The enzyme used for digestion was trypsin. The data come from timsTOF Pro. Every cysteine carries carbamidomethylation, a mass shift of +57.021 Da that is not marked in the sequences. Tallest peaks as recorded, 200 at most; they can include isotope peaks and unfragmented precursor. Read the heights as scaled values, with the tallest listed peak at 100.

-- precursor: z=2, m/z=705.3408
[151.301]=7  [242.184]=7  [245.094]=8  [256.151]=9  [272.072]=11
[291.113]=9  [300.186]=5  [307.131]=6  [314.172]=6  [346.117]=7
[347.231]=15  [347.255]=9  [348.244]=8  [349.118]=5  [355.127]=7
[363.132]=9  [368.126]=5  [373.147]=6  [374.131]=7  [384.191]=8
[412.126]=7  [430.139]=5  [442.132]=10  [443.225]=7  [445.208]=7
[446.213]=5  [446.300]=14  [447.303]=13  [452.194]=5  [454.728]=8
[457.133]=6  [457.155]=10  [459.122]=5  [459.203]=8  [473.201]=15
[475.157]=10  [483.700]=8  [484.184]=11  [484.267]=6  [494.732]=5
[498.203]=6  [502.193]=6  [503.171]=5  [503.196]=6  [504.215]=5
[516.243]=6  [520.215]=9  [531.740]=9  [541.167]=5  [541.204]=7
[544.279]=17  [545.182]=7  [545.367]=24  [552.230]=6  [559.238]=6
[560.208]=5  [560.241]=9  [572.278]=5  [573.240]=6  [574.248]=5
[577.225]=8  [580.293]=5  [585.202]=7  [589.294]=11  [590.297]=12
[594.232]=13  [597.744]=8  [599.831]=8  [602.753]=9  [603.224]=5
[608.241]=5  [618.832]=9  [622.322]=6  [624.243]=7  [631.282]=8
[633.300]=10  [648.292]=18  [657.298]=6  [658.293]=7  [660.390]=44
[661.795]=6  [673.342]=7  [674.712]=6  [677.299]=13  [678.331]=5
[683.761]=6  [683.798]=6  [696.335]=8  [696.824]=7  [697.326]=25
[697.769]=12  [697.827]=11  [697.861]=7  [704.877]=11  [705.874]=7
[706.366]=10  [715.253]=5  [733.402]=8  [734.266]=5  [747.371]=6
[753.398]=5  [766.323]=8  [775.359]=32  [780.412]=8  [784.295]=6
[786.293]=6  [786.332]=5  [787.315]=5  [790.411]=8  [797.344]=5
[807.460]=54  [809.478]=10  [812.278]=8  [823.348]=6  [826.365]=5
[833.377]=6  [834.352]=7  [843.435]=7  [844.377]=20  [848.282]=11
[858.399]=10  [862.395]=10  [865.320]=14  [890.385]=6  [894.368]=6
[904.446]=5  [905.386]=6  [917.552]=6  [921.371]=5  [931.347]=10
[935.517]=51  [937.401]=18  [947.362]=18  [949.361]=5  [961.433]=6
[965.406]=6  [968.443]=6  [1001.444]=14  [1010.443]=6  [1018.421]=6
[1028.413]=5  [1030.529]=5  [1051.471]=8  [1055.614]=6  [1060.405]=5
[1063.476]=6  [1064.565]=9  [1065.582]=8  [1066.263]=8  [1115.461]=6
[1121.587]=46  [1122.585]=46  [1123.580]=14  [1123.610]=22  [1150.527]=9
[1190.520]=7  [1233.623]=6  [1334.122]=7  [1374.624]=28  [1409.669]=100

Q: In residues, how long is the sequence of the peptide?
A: 12 residues long.

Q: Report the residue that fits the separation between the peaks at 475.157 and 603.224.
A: Delta = 128.067; match: glutamine (Q) (residue mass 128.059).

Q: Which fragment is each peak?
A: 347.231 (y3 +SIK) | 446.300 (y4 +V) | 545.367 (y5 +V) | 660.390 (y6 +D) | 807.460 (y7 +F) | 935.517 (y8 +Q) | 1064.565 (y9 +E) | 1121.587 (y10 +G) | 346.117 (b3 +CQG) | 475.157 (b4 +E) | 603.224 (b5 +Q) | 865.320 (b7 +FD) | 272.072 (b2-17) | 457.155 (b4-18) | 585.202 (b5-18) | 848.282 (b7-17) | 947.362 (b8-17) | 696.335 (parent-18^2) | 696.824 (parent-17^2) | 1409.669 (parent) | 314.172 (int DVV) | 1122.585 (y10 isotope) | 1123.580 (y10 2nd isotope)

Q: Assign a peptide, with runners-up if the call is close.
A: CQGEQFDVVSIK
Confidence: secure

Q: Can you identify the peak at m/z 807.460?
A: m/z 807.460 is due to y7, that is, the last 7 residues (FDVVSIK), charge 1+.

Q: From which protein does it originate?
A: Complement component C7 (A0A8C7SXR9, Oncorhynchus mykiss), residues 868 to 879 (shared; other genes: 13).